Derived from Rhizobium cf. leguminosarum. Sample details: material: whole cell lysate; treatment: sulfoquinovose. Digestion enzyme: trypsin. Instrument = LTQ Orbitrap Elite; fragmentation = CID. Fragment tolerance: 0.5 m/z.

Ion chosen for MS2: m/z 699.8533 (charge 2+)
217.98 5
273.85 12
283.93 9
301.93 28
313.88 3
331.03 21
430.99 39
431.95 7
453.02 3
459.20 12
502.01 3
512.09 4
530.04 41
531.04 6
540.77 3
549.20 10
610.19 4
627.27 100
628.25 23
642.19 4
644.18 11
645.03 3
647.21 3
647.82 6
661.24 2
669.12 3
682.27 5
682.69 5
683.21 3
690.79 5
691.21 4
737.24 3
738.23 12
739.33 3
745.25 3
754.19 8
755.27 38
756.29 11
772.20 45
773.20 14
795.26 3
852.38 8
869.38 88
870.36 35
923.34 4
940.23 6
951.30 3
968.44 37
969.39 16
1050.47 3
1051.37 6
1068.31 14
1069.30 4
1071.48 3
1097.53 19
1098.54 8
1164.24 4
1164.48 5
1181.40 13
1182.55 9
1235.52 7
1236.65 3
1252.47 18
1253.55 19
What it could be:
- DWEVNQPAQLAK - high
Formula: C62H95N17O20; Calculated mass: 1397.6939 Da; Explained intensity: 91%; Bonds covered: 10 of 11; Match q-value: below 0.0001; Observed mass: 1397.692 Da; Stretches of unproven order: P7-A8
Fragment ions: y_2 at 217.98, a_2 at 273.85, b_2-H2O at 283.93, b_2 at 301.93, y_3 at 331.03, b_3 at 430.99, b_3 13C at 431.95, y_4 at 459.20, b_4-H2O at 512.09, b_4 at 530.04, b_4 13C at 531.04, y_10(2+) at 549.20, y_6-NH3 at 610.19, y_6 at 627.27, y_6 13C at 628.25, y_11(2+) at 642.19, b_5 at 644.18, b_5 13C at 645.03, p-H2O(2+) at 690.79, y_7-NH3 at 738.23, y_7-NH3 13C at 739.33, b_6-H2O at 754.19, y_7 at 755.27, y_7 13C at 756.29, b_6 at 772.20, b_6 13C at 773.20, y_8-NH3 at 852.38, y_8 at 869.38, y_8 13C at 870.36, b_8-NH3 at 923.34, b_8 at 940.23, y_9 at 968.44, y_9 13C at 969.39, b_9-H2O at 1050.47, b_9-NH3 at 1051.37, b_9 at 1068.31, b_9 13C at 1069.30, y_10 at 1097.53, y_10 13C at 1098.54, b_10-NH3 at 1164.48, b_10 at 1181.40, b_10 13C at 1182.55, b_11-NH3 at 1235.52, b_11-NH3 13C at 1236.65, b_11 at 1252.47